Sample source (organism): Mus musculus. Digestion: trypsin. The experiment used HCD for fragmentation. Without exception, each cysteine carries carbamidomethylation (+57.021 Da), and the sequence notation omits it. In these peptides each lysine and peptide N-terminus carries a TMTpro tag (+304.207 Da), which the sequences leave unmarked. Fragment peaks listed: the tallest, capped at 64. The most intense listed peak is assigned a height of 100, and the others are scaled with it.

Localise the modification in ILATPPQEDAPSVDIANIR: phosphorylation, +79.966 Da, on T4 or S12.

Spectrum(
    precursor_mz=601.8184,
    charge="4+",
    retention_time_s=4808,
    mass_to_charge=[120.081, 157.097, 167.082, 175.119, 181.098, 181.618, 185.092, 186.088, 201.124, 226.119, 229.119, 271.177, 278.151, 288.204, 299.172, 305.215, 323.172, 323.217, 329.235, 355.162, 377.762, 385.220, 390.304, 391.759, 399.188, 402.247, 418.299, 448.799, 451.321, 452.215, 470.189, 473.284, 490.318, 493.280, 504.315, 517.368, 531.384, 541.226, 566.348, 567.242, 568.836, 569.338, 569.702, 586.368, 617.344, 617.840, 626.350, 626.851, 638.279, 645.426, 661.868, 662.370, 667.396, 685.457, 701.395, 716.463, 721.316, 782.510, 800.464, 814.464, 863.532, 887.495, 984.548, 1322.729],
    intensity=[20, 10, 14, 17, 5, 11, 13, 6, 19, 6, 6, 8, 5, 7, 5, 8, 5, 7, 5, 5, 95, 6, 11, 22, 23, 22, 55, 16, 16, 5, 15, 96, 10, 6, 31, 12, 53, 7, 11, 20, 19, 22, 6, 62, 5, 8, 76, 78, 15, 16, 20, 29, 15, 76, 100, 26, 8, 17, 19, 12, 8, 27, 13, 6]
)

y8+ at 887.495 and y9+ at 984.548 will fit T4 but will not fit S12. Site = T4; peptide = ILAT[Phospho]PPQEDAPSVDIANIR.

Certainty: 0.99
Annotated peaks: {"157.097": "internal-PS-CO", "167.082": "internal-PS-H2O", "175.119": "y1+", "185.092": "internal-PS", "186.088": "internal-AN", "201.124": "internal-DI-CO", "226.119": "internal-PQ", "229.119": "internal-DI", "271.177": "y2-NH3+", "288.204": "y2+", "299.172": "internal-IAN", "305.215": "tag ion", "323.172": "internal-PPQ", "355.162": "internal-PQE", "385.220": "y3-NH3+", "390.304": "a1+", "399.188": "internal-PSVD", "402.247": "y3+", "418.299": "b1+", "452.215": "internal-PPQE", "470.189": "internal-PQED", "473.284": "y4+", "531.384": "b2+", "541.226": "internal-PQEDA", "567.242": "internal-PPQED", "569.338": "y5-NH3+", "586.368": "y5+", "638.279": "internal-PPQEDA", "685.457": "b4-H3PO4+", "701.395": "y6+", "782.510": "b5-H3PO4+", "800.464": "y7+", "887.495": "y8+", "984.548": "y9+", "1322.729": "b10-H3PO4+"}